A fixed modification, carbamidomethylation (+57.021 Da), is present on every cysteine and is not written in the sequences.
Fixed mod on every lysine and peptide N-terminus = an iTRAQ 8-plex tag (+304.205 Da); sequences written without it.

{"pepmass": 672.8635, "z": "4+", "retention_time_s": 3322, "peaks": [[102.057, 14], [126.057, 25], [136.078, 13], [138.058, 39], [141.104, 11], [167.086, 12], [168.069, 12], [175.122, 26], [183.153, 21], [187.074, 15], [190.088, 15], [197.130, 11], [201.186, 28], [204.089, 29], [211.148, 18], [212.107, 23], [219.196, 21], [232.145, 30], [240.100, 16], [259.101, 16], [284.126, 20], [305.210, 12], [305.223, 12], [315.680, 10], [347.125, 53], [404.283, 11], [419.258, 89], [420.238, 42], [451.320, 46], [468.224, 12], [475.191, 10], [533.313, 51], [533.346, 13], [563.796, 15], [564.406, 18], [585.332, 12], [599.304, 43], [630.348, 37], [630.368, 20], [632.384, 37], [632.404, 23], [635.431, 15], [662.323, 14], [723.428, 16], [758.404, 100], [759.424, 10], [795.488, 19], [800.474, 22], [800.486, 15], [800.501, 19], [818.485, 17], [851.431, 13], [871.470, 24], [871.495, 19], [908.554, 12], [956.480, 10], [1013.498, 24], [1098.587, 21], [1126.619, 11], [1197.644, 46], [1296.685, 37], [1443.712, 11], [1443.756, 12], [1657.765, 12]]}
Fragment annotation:
* 451.320 = y1 +K
* 564.406 = y2 +L
* 635.431 = y3 +A
* 908.554 = y5 +IC
* 420.238 = b1 +D
* 533.313 = b2 +L
* 632.384 = b3 +V
* 818.485 = b5 +VS
* 800.486 = b5-H2O
* 305.210 = intact tag
Peptide call: DLVVSVMSAMGEEQICALK
Reliability: probable
Alternatives: -
Calculated mass: 2687.4158 Da
Neutral mass: 2687.425 Da
Stretches of unproven order: V4-S5, V6-Q14, I15-C16

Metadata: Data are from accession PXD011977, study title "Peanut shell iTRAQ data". The sample originates from Arachis hypogaea. Recorded for this sample: run type: fraction series; material: shell; extract: high-pH reversed-phase peptide fraction; itraq channels: mixed treatment conditions. The enzyme used for digestion was trypsin. Instrument used: TripleTOF 5600.